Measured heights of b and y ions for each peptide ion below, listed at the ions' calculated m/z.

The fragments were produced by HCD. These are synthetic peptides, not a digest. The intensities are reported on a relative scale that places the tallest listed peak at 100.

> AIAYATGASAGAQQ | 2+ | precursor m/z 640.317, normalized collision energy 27
147.076 ... 100 y1
185.128 ... 56 b2
256.166 ... 64 b3
275.135 ... 33 y2
346.172 ... 6 y3
403.194 ... 11 y4
419.229 ... 22 b4
474.231 ... 11 y5
490.266 ... 20 b5
561.263 ... 20 y6
591.314 ... 13 b6
648.335 ... 10 b7
689.321 ... 13 y8
719.372 ... 18 b8
790.369 ... 15 y9
806.404 ... 12 b9
861.406 ... 9 y10
877.441 ... 7 b10
934.463 ... 27 b11
1005.500 ... 18 b12
1024.469 ... 4 y11
1133.559 ... 12 b13

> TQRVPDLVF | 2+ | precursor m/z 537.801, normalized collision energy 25
166.086 ... 39 y1
230.114 ... 2 b2
265.155 ... 18 y2
291.672 ... 1 b5^2
349.185 ... 5 b6^2
378.239 ... 1 y3
386.215 ... 2 b3
405.727 ... 64 b7^2
455.261 ... 65 b8^2
485.283 ... 9 b4
582.336 ... 1 b5
590.318 ... 4 y5
689.387 ... 1 y6
697.363 ... 14 b6
810.447 ... 100 b7
845.488 ... 3 y7
909.515 ... 47 b8

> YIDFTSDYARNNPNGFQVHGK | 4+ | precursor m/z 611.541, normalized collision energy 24
147.113 ... 2 y1
204.134 ... 5 y2
277.155 ... 37 b2
341.193 ... 5 y3
358.198 ... 1 y6^2
386.709 ... 1 y7^2
392.182 ... 13 b3
440.262 ... 3 y4
492.257 ... 24 y9^2
534.603 ... 3 y14^3
539.250 ... 2 b4
549.278 ... 1 y10^2
568.320 ... 6 y5
601.956 ... 4 y16^3
606.299 ... 6 y11^2
635.638 ... 22 y17^3
640.298 ... 2 b5
684.350 ... 4 y12^2
684.661 ... 14 y18^3
715.389 ... 4 y6
719.869 ... 10 y13^2
723.003 ... 100 y19^3
730.826 ... 4 b12^2
747.343 ... 2 b19^3
760.698 ... 11 y20^3
772.410 ... 12 y7
801.400 ... 11 y14^2
842.357 ... 1 b7
858.914 ... 13 y15^2
864.884 ... 1 b15^2
886.453 ... 3 y8
902.430 ... 30 y16^2
952.954 ... 34 y17^2
983.506 ... 5 y9
1026.488 ... 2 y18^2

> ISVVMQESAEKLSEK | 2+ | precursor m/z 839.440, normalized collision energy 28
147.113 ... 15 y1
201.123 ... 15 b2
276.155 ... 12 y2
300.192 ... 44 b3
363.187 ... 27 y3
399.260 ... 30 b4
476.271 ... 19 y4
604.366 ... 17 y5
640.314 ... 37 y11^2
658.350 ... 6 b12^2
658.359 ... 6 b6
689.848 ... 53 y12^2
733.409 ... 6 y6
739.382 ... 44 y13^2
782.898 ... 31 y14^2
787.402 ... 10 b7
891.478 ... 41 y8
1020.521 ... 43 y9
1074.514 ... 8 b10
1148.579 ... 63 y10
1279.620 ... 100 y11
1315.693 ... 16 b12
1378.688 ... 35 y12
1402.725 ... 6 b13
1531.767 ... 5 b14